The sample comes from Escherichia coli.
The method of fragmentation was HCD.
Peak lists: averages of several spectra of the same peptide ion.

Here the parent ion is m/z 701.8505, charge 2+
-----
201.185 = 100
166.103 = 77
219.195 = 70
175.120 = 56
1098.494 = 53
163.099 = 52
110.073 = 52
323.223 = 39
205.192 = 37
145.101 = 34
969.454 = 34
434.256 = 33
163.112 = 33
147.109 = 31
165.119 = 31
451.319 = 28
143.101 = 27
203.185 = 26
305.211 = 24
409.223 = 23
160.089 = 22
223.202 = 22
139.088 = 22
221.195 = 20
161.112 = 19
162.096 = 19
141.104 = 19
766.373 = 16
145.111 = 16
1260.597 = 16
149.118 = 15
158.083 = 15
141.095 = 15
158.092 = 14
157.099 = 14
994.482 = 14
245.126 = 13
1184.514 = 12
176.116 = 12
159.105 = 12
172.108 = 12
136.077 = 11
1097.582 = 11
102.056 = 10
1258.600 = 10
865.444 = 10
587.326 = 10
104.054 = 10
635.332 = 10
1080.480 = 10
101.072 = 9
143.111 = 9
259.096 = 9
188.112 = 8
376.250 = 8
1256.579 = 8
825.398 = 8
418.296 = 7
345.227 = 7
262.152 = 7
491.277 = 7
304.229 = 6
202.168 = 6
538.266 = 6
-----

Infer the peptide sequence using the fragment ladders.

A neutral mass of 1401.686 Da follows from the precursor at m/z 701.8505 with charge 2+.

y fragments, read from the C-terminus, starting with one water and one proton (19.018):
y1 175.120: +156.102 = R
y2 262.152: +87.032 = S
y3 409.223: +147.071 = F
y4 538.266: +129.043 = E
y 825.398: +287.132 = possibly M + R, or T + W (order not shown)
y 969.454: +144.056 = possibly G + S (order not shown)
From the final y ion to the whole peptide (MH+): 433.24 = E with the terminal +304.21

b series | from N-terminus | start H+ (1.007):
b1 434.256: +433.249 = E with the terminal +304.21
b2 491.277: +57.021 = G
b4 635.332: +144.055 = possibly G + S (order not shown)
b5 766.373: +131.041 = M
b6 865.444: +99.071 = V
b7 994.482: +129.038 = E
The whole peptide (MH+ - H2O) lies 390.20 above the last b ion, matching an open gap

Between the cleavages of b 491.277 and y 825.398, by the precursor mass: 87.03 = S
Between the cleavages of b 635.332 and y 825.398, by the precursor mass: 57.03 = G

The peptide [iTRAQ8plex]-EGSGMVEFSR is the match, with a theoretical mass of 1401.687 Da.

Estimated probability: 0.99
Ions assigned: 102.056 is immonium E; 104.054 is immonium M; 158.092 is y1-NH3; 175.120 is y1; 245.126 is y2-NH3; 262.152 is y2; 305.211 is whole tag; 409.223 is y3; 434.256 is b1; 491.277 is b2; 538.266 is y4; 635.332 is b4; 766.373 is b5; 825.398 is y7; 865.444 is b6; 969.454 is y9; 994.482 is b7